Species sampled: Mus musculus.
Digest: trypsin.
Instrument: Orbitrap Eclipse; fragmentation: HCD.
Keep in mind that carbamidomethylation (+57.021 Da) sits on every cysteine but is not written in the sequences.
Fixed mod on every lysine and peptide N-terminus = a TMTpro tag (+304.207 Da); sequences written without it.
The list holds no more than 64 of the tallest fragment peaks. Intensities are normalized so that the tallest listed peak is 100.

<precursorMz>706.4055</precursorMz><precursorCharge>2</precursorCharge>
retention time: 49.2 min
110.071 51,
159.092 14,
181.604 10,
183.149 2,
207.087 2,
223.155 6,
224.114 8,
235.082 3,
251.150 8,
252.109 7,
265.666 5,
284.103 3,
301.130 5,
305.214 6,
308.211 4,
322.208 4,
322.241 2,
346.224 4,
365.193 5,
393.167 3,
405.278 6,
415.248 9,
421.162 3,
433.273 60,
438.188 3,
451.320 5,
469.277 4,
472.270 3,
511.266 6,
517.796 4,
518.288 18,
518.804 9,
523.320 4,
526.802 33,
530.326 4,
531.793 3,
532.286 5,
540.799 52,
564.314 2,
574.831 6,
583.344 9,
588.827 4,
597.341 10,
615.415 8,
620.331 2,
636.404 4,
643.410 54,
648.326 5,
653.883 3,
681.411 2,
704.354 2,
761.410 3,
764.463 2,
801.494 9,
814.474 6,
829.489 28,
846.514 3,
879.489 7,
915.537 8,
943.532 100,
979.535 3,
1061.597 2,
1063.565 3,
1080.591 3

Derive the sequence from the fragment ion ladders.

The precursor ion at m/z 706.4055 carries charge 2+, so its neutral mass is 1410.796 Da.

From the N-terminus, the b series, with one proton (1.007) as its origin:
b1 433.273: +432.266 = Q with the terminal +304.21
b2 530.326: +97.053 = P
b3 643.410: +113.084 = L/I
b4 829.489: +186.079 = W
b5 943.532: +114.043 = N
b6 1080.591: +137.059 = H
How far from the last b ion to MH+ minus water? 313.20 = residues left unassigned

Sequence with mass gaps: QPLWNH<gap 313.20>. Any L could be I.

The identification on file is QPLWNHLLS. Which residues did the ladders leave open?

313.20 Da is LLS, whose residues add up to 313.200.
Whole peptide: calculated 1410.794 Da, measured 1410.796.

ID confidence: firm, 99%
Assignments: {"469.277": "y4", "979.535": "y8", "433.273": "b1", "530.326": "b2", "643.410": "b3", "829.489": "b4", "943.532": "b5", "1080.591": "b6", "540.799": "b6 2+", "597.341": "b7 2+", "653.883": "b8 2+", "1063.565": "b6-NH3", "531.793": "b6-H2O 2+", "532.286": "b6-NH3 2+", "588.827": "b7-NH3 2+", "405.278": "a1", "615.415": "a3", "801.494": "a4", "915.537": "a5", "223.155": "internal-HL-CO", "224.114": "internal-NH-CO", "251.150": "internal-HL", "252.109": "internal-NH", "301.130": "internal-WN", "365.193": "internal-NHL", "438.188": "internal-WNH", "511.266": "internal-PLWN", "648.326": "internal-PLWNH", "761.410": "internal-PLWNHL", "110.071": "H immonium", "159.092": "W immonium", "305.214": "tag ion"}